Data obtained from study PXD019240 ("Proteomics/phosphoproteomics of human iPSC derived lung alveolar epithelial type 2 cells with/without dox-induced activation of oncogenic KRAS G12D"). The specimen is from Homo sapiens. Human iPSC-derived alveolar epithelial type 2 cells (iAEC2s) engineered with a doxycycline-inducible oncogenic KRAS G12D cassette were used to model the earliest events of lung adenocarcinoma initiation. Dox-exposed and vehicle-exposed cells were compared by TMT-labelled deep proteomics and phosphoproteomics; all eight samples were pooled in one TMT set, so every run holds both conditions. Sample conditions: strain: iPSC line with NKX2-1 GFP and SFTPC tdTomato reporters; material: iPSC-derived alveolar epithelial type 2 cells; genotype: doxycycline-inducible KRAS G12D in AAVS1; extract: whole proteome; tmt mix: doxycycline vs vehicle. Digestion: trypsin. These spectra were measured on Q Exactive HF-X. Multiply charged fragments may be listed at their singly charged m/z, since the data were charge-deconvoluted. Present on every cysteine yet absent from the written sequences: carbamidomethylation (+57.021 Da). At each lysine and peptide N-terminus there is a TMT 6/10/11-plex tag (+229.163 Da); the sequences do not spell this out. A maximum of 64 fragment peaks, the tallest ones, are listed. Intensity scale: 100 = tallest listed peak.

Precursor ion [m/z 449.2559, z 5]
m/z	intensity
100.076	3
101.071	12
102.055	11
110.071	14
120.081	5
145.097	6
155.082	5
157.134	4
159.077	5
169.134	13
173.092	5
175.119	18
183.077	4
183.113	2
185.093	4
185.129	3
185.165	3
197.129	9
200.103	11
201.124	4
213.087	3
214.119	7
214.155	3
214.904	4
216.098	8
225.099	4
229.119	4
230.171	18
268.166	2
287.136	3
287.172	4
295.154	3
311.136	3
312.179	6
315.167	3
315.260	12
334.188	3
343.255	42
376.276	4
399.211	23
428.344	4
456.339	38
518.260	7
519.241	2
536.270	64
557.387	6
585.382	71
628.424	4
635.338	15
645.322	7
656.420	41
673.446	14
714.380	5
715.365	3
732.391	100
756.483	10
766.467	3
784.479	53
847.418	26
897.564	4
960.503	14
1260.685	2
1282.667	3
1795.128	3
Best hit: LLEAQIATGGVIDPVHSHR, high
Modifications: only the fixed ones
Matched intensity: 92%
Cleavages seen: 14 of 18
Residues the ladder does not order: A7-V11
Marked peaks:
* 175.119 = y1 +R
* 312.179 = y2 +H
* 399.211 = y3 +S
* 536.270 = y4 +H
* 635.338 = y5 +V
* 732.391 = y6 +P
* 847.418 = y7 +D
* 960.503 = y8 +I
* 343.255 = b1 +L
* 456.339 = b2 +L
* 585.382 = b3 +E
* 656.420 = b4 +A
* 784.479 = b5 +Q
* 897.564 = b6 +I
* 295.154 = y2-NH3
* 518.260 = y4-H2O
* 519.241 = y4-NH3
* 714.380 = y6-H2O
* 715.365 = y6-NH3
* 766.467 = b5-H2O
* 315.260 = a1
* 428.344 = a2
* 557.387 = a3
* 628.424 = a4
* 756.483 = a5
* 145.097 = internal-AT-CO
* 155.082 = internal-AT-H2O
* 157.134 = internal-IA-CO
* 159.077 = internal-TG
* 169.134 = internal-PV-CO
* 173.092 = internal-AT
* 185.093 = internal-DP-CO
* 185.129 = internal-IA
* 197.129 = internal-PV
* 200.103 = internal-AQ
* 201.124 = internal-ID-CO
* 213.087 = internal-DP
* 214.119 = internal-GGV
* 216.098 = internal-TGG
* 225.099 = internal-HS
* 229.119 = internal-ID
* 287.136 = internal-ATGG
* 315.167 = internal-TGGV
* 334.188 = internal-PVH
* 101.071 = Imm-Q
* 102.055 = Imm-E
* 110.071 = Imm-H
* 230.171 = tag ion